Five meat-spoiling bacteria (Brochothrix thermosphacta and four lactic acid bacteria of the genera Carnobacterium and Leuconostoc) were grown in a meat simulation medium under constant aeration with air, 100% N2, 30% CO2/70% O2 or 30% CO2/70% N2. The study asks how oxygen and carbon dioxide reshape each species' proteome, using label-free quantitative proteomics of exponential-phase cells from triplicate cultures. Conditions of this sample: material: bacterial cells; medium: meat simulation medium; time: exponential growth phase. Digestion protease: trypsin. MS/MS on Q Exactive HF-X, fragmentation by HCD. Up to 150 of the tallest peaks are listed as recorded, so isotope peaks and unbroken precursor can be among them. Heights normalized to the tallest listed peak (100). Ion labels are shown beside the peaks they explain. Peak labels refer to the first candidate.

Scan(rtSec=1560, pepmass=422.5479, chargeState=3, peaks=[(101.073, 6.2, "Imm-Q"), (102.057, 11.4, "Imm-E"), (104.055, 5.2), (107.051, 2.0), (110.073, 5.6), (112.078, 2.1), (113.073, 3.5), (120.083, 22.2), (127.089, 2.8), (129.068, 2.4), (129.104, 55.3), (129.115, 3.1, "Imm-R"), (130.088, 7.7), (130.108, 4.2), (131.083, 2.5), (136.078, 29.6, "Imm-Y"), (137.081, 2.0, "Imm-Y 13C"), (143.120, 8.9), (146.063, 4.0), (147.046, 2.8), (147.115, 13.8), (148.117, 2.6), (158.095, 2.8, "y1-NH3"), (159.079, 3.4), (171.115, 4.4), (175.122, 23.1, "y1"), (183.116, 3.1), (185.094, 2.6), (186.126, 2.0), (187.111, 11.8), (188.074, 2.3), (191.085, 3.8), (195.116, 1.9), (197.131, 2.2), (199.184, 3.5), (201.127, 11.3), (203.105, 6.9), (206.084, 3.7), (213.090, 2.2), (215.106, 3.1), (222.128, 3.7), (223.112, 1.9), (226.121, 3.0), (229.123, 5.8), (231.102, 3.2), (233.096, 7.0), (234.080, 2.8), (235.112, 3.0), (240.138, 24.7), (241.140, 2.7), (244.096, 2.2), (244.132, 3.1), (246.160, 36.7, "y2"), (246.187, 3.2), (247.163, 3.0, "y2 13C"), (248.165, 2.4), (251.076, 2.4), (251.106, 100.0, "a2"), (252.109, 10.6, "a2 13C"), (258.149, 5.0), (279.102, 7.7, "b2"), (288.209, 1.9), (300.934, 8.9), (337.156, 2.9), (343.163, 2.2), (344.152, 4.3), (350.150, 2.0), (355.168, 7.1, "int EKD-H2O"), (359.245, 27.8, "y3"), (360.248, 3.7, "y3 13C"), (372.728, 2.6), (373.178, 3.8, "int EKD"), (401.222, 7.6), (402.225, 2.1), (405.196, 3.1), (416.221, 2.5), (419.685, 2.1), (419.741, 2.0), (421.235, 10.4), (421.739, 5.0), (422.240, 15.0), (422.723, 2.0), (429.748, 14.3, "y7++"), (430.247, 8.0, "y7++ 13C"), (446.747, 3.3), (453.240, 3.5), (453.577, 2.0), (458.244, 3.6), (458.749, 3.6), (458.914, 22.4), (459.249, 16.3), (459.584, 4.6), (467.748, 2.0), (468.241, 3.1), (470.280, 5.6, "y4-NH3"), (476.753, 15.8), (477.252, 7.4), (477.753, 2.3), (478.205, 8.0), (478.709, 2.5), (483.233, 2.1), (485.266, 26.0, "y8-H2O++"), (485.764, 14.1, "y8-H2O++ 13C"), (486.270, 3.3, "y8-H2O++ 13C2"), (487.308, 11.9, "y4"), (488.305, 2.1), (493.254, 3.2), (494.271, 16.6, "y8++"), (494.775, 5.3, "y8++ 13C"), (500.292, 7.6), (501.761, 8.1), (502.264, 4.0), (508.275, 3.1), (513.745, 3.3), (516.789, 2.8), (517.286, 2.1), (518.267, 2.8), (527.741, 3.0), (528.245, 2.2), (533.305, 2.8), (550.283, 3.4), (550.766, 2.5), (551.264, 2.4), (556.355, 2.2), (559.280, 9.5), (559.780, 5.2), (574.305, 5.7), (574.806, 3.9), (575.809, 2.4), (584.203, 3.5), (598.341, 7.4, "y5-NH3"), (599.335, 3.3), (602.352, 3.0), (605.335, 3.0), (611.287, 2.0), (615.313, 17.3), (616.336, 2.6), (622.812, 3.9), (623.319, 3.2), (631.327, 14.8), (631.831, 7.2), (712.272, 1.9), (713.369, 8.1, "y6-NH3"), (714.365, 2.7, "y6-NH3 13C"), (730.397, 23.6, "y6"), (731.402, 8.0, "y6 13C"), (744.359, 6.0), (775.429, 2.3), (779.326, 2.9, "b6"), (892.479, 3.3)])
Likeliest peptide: DYEKDQQIAR - 0.99
PTMs: none; Explained intensity: 41%; Bond coverage: 7 of 9; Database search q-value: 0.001; Stretches of unproven order: D1-Y2, D5-Q6